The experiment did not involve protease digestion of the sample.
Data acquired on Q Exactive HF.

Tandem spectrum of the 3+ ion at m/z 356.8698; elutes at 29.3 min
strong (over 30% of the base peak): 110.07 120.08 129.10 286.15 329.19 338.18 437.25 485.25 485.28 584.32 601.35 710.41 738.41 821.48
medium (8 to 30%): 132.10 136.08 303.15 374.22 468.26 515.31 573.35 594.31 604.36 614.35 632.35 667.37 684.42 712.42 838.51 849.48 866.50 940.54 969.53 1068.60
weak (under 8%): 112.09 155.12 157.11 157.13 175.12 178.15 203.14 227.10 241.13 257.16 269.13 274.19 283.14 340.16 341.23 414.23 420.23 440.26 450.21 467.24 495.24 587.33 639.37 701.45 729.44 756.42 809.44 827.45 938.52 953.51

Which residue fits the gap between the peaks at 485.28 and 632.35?
Difference 147.07, in line with phenylalanine (F) (residue mass 147.07).

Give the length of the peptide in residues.
Number of residues: 8.

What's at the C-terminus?
Valine, i.e. V.

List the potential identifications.
  REAKFYRV | 99%

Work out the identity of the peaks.
imm(R-17) at 112.09 | imm(F) at 120.08 | imm(Y) at 136.08 | y2-17 at 257.16 | b2-17 at 269.13 | y2 at 274.19 | b2 at 286.15 | a3 at 329.19 | b3-17 at 340.16 | y3-17 at 420.23 | y3 at 437.25 | int. FYR at 467.24 | b4-17 at 468.26 | b4 at 485.28 | y4 at 584.32 | a5 at 604.36 | b5-18 at 614.35 | b5 at 632.35 | y5 at 712.42 | prec at 1068.60
Likely interfering peptide: KAIRPYHAL (3+, m/z 356.88): y1 at 132.10 | y2 at 203.14 | b6 at 729.44 | y6 at 756.42 | b7 at 866.50 | y8 at 940.54